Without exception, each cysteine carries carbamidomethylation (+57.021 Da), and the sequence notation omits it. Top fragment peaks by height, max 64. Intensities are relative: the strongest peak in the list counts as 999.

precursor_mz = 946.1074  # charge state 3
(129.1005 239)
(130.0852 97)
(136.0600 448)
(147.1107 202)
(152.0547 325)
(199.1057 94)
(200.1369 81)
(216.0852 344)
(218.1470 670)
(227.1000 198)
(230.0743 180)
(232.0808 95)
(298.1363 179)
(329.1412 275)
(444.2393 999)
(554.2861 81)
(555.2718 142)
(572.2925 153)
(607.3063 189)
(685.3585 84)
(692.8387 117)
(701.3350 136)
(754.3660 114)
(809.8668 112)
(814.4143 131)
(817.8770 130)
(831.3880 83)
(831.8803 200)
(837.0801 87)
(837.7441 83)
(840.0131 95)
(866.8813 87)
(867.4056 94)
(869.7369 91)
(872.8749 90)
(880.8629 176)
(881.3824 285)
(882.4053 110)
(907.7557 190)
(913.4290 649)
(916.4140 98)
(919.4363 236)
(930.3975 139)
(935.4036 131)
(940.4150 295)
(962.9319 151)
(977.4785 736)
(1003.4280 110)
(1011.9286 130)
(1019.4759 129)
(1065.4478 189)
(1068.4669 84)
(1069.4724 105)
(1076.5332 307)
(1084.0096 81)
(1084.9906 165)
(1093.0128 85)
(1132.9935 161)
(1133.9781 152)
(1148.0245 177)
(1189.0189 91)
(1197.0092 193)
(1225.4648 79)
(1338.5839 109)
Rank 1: NDVLSRS[Phospho]NVCINGNHVYLEQPEAK, 0.75; NDVLS[Phospho]RSNVCINGNHVYLEQPEAK, 0.20
Observed mass: 2835.300 Da
Fragment assignments (top candidate):
y1-H2O 129.1005
y1-NH3 130.0852
y1 147.1107
int(PE-CO) 199.1057
y2-H2O 200.1369
y2 218.1470
int(PE) 227.1000
b2 230.0743
int(PEA) 298.1363
b3 329.1412
y4 444.2393
y5-H2O 554.2861
y5-NH3 555.2718
y5 572.2925
y10^2 607.3063
b6 685.3585
y12^2 692.8387
y6 701.3350
b7-H3PO4 754.3660
y7 814.4143
b15-H3PO4^2 831.8803
y22^3 869.7369
b15^2 880.8629
precursor-H3PO4^3 913.4290
b16^2 930.3975
precursor-NH3^3 940.4150
b17-H3PO4^2 962.9319
y8 977.4785
b17-NH3^2 1003.4280
b17^2 1011.9286
b18-H3PO4^2 1019.4759
b9 1065.4478
b18^2 1068.4669
y9 1076.5332
b19-H3PO4^2 1084.0096
b19^2 1132.9935
b20-H3PO4^2 1148.0245
y20-H2O^2 1189.0189
b20^2 1197.0092
b10 1225.4648
b11 1338.5839

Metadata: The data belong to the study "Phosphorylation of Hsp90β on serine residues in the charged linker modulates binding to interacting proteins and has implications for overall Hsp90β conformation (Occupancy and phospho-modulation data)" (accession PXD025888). The sample was sourced from Homo sapiens. Run on Orbitrap Fusion.